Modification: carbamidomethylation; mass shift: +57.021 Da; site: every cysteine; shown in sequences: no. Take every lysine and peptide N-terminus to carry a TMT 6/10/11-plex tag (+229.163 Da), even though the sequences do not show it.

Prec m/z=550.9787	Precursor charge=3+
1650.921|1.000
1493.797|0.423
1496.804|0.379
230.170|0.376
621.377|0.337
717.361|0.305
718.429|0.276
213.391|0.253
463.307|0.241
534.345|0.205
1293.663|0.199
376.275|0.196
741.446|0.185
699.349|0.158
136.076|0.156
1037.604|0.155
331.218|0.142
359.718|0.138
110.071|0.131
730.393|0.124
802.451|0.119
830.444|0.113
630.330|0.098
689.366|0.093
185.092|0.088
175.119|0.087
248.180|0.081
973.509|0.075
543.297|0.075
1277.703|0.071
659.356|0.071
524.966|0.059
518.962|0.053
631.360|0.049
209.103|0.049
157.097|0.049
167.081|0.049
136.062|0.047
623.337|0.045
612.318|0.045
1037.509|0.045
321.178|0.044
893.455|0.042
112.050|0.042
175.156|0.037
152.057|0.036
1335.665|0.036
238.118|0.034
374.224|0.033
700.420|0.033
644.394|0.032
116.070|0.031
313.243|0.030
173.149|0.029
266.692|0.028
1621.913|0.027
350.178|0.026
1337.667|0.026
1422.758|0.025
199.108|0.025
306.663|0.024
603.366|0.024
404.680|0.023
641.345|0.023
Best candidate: GSPTSAYPERK - very likely, 90%
Modified residues: only the fixed ones; Elemental formula: C67[13C]8H121N17[15N]2O22; Theoretical neutral mass: 1649.9143 Da; Mass error: +0.0 ppm; Bond coverage: 6 of 10; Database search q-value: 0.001; Source protein: Protein FAM83H (FAM83H, Q6ZRV2)
Fragment ions: 376.275: y1, 266.692: y2²⁺, 1277.703: y9, 374.224: b2, 659.356: b5, 730.393: b6, 893.455: b7, 644.394: y3-NH3, 741.446: y4-NH3, 641.345: b5-H2O, 631.360: a5, 1650.921: p, 136.076: immonium Y, 230.170: tag ion

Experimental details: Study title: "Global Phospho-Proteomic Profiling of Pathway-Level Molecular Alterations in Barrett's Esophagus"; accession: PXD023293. Species of origin: Homo sapiens. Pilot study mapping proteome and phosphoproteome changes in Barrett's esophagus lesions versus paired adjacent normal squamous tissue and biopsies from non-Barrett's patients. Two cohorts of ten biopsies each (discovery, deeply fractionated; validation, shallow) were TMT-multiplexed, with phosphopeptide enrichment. Sample conditions: material: esophageal biopsy; multiplexed: Barrett's esophagus, paired adjacent normal and non-Barrett's control biopsies. Digestion: trypsin. Instrument = Q Exactive HF-X. Where isotope peaks gave a fragment's charge, it was converted to its singly charged m/z.